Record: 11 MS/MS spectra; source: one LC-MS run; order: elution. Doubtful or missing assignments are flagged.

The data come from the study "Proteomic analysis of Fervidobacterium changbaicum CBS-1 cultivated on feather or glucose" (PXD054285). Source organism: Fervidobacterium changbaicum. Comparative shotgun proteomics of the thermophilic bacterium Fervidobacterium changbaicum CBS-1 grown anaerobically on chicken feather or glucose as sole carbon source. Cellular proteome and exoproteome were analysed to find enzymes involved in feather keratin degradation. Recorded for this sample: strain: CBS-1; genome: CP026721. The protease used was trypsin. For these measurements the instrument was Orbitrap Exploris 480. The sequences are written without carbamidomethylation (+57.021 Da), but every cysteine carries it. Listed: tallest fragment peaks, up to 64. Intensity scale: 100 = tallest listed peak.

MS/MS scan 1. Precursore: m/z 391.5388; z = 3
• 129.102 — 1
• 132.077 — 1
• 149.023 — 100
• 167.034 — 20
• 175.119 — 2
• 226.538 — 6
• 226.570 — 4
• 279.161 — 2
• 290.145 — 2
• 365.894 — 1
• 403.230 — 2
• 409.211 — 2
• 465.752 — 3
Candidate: NQLREEIDR
Confidence: fairly confident, 90%
PTMs: none
Molecular formula: C47H81N17O18
Calculated mass: 1171.5945 Da
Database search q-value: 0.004
Neutral mass: 1171.595 Da
Residues the ladder does not order: N1-Q2, R4-E6
Peak labels: y1 = 175.119, y2 = 290.145, y3 = 403.230, y6++ = 409.211, y7++ = 465.752

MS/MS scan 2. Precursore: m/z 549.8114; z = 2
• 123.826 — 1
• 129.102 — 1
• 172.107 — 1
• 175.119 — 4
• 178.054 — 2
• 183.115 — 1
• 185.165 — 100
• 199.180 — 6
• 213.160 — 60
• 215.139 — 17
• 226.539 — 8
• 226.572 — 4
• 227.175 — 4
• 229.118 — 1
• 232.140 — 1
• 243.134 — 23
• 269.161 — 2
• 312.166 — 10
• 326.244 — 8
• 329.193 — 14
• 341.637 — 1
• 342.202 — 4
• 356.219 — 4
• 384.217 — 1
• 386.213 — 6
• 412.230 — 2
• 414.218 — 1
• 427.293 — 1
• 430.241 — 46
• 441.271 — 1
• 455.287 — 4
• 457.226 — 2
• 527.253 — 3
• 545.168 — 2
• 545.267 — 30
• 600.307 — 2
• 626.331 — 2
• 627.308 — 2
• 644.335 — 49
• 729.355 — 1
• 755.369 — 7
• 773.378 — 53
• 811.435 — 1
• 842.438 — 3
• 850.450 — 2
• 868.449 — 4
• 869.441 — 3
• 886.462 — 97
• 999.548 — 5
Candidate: VILEVDTPGR
Confidence: confident, 99%
PTMs: none
Molecular formula: C48H83N13O16
Calculated mass: 1097.6081 Da
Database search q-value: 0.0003
Neutral mass: 1097.608 Da
Residues the ladder does not order: none
Peak labels: y1 = 175.119, a2 = 185.165, internal IL-CO = 199.180, b2 = 213.160, internal LE-CO = 215.139, internal IL = 227.175, internal EV = 229.118, y2 = 232.140, internal LE = 243.134, y3-NH3 = 312.166, b3 = 326.244, y3 = 329.193, internal LEV = 342.202, internal ILE = 356.219, y4-H2O = 412.230, a4 = 427.293, y4 = 430.241, b4 = 455.287, internal LEVD = 457.226, y5-H2O = 527.253, y5 = 545.267, y6-H2O = 626.331, y6-NH3 = 627.308, y6 = 644.335, y7-H2O = 755.369, y7 = 773.378, y8-H2O = 868.449, y8-NH3 = 869.441, y8 = 886.462, y9 = 999.548

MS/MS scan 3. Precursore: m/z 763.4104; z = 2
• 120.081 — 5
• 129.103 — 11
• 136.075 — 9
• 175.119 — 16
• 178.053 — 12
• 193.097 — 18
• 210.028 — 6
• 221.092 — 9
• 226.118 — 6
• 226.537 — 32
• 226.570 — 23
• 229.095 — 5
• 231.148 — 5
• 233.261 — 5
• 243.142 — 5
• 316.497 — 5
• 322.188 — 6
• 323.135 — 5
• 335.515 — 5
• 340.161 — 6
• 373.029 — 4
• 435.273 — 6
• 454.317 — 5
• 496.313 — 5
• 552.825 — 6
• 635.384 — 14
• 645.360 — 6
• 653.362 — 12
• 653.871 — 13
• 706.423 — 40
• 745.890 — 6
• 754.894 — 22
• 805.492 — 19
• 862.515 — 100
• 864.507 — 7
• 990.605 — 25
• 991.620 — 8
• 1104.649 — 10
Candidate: GYSNNKGVATVLFR
Confidence: confident, 99%
PTMs: none
Molecular formula: C68H108N20O20
Calculated mass: 1524.8049 Da
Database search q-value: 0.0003
Neutral mass: 1524.806 Da
Residues the ladder does not order: G1-Y2, S3-N4, T10-V11
Peak labels: Imm-F = 120.081, Imm-Y = 136.075, y1 = 175.119, a2 = 193.097, b2 = 221.092, internal NN = 229.095, y2 = 322.188, y3 = 435.273, y10++ = 552.825, y5 = 635.384, y12++ = 653.362, y6 = 706.423, prec-NH3++ = 754.894, y7 = 805.492, y8 = 862.515, y9 = 990.605, y10 = 1104.649

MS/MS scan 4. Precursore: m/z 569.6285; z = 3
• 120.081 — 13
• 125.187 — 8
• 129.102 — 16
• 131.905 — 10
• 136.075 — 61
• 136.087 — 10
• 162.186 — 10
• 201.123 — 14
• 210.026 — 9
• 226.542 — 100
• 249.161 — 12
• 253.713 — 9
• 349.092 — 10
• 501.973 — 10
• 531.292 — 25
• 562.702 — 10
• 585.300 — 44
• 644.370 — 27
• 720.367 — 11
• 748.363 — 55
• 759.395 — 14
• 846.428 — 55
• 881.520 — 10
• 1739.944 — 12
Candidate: RIGEEYISDLDQLR
Confidence: fairly confident, 90%
PTMs: none
Molecular formula: C73H119N21O26
Calculated mass: 1705.8635 Da
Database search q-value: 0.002
Neutral mass: 1705.864 Da
Residues the ladder does not order: R1-E5, D11-R14
Peak labels: Imm-Y = 136.075, internal IS = 201.123, y4 = 531.292, b5 = 585.300, y5 = 644.370, a6 = 720.367, b6 = 748.363, y6 = 759.395, y7 = 846.428

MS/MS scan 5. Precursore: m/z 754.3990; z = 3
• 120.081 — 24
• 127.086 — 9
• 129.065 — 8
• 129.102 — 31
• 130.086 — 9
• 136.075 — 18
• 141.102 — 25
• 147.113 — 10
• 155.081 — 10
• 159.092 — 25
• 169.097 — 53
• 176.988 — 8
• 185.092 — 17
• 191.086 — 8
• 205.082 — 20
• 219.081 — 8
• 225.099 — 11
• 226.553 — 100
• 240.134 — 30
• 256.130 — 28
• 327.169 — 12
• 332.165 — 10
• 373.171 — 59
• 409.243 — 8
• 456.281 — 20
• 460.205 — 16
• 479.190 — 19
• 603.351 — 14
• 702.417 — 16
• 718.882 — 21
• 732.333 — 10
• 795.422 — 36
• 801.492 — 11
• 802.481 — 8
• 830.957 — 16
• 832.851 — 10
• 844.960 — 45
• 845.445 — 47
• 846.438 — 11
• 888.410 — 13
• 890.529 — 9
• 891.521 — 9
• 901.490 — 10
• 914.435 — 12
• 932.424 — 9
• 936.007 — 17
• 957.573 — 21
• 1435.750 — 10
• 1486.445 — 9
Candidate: KDIVFVVGVPHEDPGVISPAAD
Confidence: confident, 99%
PTMs: none
Molecular formula: C103H161N25O32
Calculated mass: 2260.1739 Da
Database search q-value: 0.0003
Neutral mass: 2260.175 Da
Residues the ladder does not order: K1-V4, G8-V9, P10-D13, P14-G15, P19-A20, A21-D22
Peak labels: Imm-F = 120.081, y2 = 205.082, internal PAA = 240.134, internal SPA = 256.130, internal SPAA = 327.169, y4 = 373.171, b4 = 456.281, y5 = 460.205, internal PHED = 479.190, b5 = 603.351, b6 = 702.417, b15++ = 795.422, b7 = 801.492, b16++ = 844.960, b17++ = 901.490, b18-H2O++ = 936.007, b9 = 957.573, b13 = 1435.750

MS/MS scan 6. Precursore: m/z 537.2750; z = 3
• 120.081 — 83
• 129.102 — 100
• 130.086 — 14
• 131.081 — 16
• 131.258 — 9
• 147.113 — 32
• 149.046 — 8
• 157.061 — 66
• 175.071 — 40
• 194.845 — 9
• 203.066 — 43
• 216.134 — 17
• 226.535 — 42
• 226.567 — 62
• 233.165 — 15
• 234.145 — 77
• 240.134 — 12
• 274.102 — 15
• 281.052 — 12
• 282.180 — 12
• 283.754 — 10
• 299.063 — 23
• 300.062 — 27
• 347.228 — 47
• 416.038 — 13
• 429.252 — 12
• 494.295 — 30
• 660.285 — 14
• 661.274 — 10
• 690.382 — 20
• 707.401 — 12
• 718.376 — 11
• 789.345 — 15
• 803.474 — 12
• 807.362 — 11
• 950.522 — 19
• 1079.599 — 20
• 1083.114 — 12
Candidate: SDAEKEFLN[Ammonia-loss]VFISK
Confidence: leaning, 70%
Runners-up: anything else, doubtful, 30%
Neutral mass: 1608.803 Da
Peak labels: Imm-F = 120.081, y1-H2O = 129.102, y1-NH3 = 130.086, y1 = 147.113, a2 = 175.071, b2 = 203.066, y2-H2O = 216.134, y2 = 234.145, b3 = 274.102, y3 = 347.228, y4 = 494.295, b6 = 660.285, y6 = 690.382, b7-H2O = 789.345, y7 = 803.474, b7 = 807.362, y8 = 950.522

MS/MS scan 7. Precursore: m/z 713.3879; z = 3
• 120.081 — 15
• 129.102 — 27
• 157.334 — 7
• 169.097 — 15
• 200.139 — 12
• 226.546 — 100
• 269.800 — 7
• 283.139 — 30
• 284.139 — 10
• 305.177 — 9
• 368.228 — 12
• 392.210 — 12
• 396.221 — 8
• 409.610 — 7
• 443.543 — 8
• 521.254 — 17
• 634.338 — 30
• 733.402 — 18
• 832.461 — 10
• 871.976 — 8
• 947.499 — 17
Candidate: PANLPWKDLGVDVVIESTGK
Confidence: confident, 99%
PTMs: none
Molecular formula: C97H156N24O30
Calculated mass: 2137.1419 Da
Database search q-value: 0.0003
Neutral mass: 2137.142 Da
Residues the ladder does not order: P1-A2, P5-V11, T18-K20
Peak labels: y1-H2O = 129.102, b2 = 169.097, b3 = 283.139, internal PW = 284.139, y3 = 305.177, a4 = 368.228, y4 = 392.210, b4 = 396.221, y5 = 521.254, y6 = 634.338, y7 = 733.402, y8 = 832.461, y16++ = 871.976, y9 = 947.499

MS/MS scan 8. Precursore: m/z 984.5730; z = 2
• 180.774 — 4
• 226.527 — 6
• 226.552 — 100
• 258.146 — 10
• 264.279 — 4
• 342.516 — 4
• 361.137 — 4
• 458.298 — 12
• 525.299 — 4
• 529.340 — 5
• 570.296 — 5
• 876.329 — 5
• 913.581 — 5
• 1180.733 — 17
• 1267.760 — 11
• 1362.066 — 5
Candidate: GVTVSGSLSPVAGLTLAPTLK
Confidence: fairly confident, 90%
PTMs: none
Molecular formula: C88H154N22O28
Calculated mass: 1967.1303 Da
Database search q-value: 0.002
Neutral mass: 1967.131 Da
Residues the ladder does not order: G1-T3, V4-L8, P10-A12, G13-L16, P18-K21
Peak labels: b3 = 258.146, y4 = 458.298, y5 = 529.340, b7-H2O = 570.296, y9 = 913.581, y12 = 1180.733, y13 = 1267.760

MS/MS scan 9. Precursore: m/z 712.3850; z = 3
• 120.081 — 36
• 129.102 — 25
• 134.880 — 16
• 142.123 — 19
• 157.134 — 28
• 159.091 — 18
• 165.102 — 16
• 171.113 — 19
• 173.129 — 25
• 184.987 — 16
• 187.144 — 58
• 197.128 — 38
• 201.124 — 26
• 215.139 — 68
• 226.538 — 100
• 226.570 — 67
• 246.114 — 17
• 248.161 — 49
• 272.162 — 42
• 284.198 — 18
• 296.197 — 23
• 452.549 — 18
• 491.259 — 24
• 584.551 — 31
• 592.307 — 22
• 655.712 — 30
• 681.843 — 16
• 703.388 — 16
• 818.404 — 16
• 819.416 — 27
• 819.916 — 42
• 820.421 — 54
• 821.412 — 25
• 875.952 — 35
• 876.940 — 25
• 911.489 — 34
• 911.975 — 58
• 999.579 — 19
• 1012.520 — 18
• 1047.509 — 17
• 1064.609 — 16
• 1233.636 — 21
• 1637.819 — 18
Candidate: ITVAIFQEGDKIDITGWTK
Confidence: confident, 99%
PTMs: none
Molecular formula: C98H155N23O30
Calculated mass: 2134.1310 Da
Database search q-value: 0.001
Neutral mass: 2134.133 Da
Residues the ladder does not order: I1-T2, F6-Q7, G9-I12, D13-I14, G16-W17, T18-K19
Peak labels: Imm-F = 120.081, y1-H2O = 129.102, Imm-W = 159.091, internal VA = 171.113, internal TV-CO = 173.129, a2 = 187.144, b2-H2O = 197.128, internal TV = 201.124, b2 = 215.139, y2 = 248.161, internal TVA = 272.162, internal VAI = 284.198, b3-H2O = 296.197, y4 = 491.259, y5 = 592.307, y12++ = 681.843, y14++ = 819.416, y14++ 13C = 819.916, y7 = 820.421, y15++ = 875.952, y16++ = 911.489, y11 = 1233.636, y14 = 1637.819

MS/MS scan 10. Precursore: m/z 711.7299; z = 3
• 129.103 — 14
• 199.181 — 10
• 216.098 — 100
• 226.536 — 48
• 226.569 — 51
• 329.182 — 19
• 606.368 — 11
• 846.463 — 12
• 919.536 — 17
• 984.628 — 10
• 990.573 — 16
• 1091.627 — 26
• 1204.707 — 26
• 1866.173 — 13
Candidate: TNIIGTDNVLTAAIEFGVRK isolated at M+1
Confidence: fairly confident, 90%
PTMs: none
Molecular formula: C94H158N26O30
Calculated mass: 2131.1637 Da
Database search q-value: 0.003
Neutral mass: 2132.168 Da (M+1 peak)
Residues the ladder does not order: T1-N2, I4-V9, A13-E15, F16-K20
Peak labels: y1-H2O = 129.103, b2 = 216.098, b3 = 329.182, y5 = 606.368, y8 = 919.536, y9 = 990.573, y10 = 1091.627, y11 = 1204.707

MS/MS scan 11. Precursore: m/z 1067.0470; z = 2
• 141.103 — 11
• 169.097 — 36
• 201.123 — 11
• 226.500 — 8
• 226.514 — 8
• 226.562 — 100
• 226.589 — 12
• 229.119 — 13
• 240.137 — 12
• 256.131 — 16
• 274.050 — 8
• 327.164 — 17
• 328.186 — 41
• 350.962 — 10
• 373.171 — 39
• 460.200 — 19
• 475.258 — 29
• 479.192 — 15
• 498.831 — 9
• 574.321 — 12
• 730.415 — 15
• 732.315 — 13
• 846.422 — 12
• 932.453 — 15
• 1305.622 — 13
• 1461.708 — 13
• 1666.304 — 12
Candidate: DIVFVVGVPHEDPGVISPAAD
Confidence: fairly confident, 90%
PTMs: none
Molecular formula: C97H149N23O31
Calculated mass: 2132.0790 Da
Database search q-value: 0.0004
Neutral mass: 2132.079 Da
Residues the ladder does not order: D1-I2, V6-G7, V8-G14, V15-I16, P18-D21
Peak labels: a2 = 201.123, b2 = 229.119, internal SPA = 256.131, internal SPAA = 327.164, b3 = 328.186, y4 = 373.171, y5 = 460.200, b4 = 475.258, b5 = 574.321, b7 = 730.415, b14 = 1461.708